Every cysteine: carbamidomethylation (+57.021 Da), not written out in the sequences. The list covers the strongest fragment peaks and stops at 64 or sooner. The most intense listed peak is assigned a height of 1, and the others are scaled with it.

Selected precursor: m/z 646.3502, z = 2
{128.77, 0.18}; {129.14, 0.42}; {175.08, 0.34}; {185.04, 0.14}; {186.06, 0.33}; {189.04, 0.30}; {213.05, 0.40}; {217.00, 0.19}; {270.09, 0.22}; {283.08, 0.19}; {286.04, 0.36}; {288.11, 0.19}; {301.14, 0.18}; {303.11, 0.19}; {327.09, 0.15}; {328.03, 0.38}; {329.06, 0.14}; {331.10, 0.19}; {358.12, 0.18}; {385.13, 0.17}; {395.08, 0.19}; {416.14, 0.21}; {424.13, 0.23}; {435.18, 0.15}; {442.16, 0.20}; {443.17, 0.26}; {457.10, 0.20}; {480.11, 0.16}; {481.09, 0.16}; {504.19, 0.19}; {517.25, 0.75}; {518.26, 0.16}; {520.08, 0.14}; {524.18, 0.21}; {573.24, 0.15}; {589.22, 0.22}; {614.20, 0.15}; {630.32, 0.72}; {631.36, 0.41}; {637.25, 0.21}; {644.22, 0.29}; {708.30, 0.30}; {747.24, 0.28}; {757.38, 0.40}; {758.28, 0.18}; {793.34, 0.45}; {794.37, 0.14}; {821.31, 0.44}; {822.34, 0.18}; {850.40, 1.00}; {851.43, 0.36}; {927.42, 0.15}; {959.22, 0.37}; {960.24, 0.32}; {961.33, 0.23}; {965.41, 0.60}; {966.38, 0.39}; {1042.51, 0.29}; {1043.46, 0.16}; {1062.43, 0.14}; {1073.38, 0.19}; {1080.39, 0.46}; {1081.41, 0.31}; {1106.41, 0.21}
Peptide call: GKDGILALEM(+15.99)TK (confidence 0.90)
Formula: C55H98N14O19S
Share of listed intensity explained: 18%
Protein: 5-methyltetrahydropteroyltriglutamate--homocysteine methyltransferase (metE, Q117R7)
Order taken from the database: G1-K2, A7-L8, M10-K12
Explained peaks: 395.08: y3, 524.18: y4, 708.30: y6, 821.31: y7, 1106.41: y10, 186.06: b2, 301.14: b3, 358.12: b4, 129.14: y1-H2O, 283.08: b3-H2O, 443.17: a5, 822.34: y7 13C

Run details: The analysed material came from Trichodesmium erythraeum IMS101. The digesting enzyme was trypsin. The mass spectrometer used for acquisition was Orbitrap Fusion. Fragments were measured at unit resolution, so match them within 0.5 m/z.